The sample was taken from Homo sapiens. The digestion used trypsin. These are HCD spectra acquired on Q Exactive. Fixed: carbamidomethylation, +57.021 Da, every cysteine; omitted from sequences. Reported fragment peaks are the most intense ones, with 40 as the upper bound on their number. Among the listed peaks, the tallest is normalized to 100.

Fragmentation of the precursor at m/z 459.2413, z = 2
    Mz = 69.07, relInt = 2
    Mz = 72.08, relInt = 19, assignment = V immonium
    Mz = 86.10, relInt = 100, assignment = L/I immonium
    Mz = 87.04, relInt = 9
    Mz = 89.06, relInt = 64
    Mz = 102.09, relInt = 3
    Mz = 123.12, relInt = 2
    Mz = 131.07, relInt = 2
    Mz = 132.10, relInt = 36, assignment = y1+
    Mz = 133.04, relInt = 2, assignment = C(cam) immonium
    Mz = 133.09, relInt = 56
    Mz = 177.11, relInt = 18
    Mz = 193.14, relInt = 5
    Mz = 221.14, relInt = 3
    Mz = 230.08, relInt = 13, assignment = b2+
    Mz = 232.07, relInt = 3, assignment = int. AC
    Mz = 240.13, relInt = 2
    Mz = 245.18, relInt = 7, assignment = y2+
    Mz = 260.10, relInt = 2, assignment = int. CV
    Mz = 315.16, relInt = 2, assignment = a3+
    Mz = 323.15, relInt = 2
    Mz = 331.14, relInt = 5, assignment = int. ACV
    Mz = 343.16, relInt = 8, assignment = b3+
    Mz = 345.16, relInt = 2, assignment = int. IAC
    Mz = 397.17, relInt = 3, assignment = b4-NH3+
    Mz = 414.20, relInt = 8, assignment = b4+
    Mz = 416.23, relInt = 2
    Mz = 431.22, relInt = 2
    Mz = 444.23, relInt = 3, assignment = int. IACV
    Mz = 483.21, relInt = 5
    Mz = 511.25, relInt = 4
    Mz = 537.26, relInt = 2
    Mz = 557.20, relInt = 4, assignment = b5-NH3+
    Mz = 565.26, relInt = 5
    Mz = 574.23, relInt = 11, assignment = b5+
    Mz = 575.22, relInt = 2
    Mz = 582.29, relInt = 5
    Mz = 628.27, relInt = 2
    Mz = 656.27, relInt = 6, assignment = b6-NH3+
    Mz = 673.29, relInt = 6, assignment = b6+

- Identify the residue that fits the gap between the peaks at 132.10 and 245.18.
  The peaks are 113.08 apart, matching leucine or isoleucine (L/I) with residue mass 113.08.

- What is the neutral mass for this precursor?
  M = (m/z − 1.00728) × 2 = 916.468 Da.

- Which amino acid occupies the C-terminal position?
  L/I, that is, leucine or isoleucine.

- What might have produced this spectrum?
  1) DNIACVIL	99%

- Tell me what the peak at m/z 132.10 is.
  The signal at m/z 132.10 is annotated y1+: the last residue (L), charge 1+.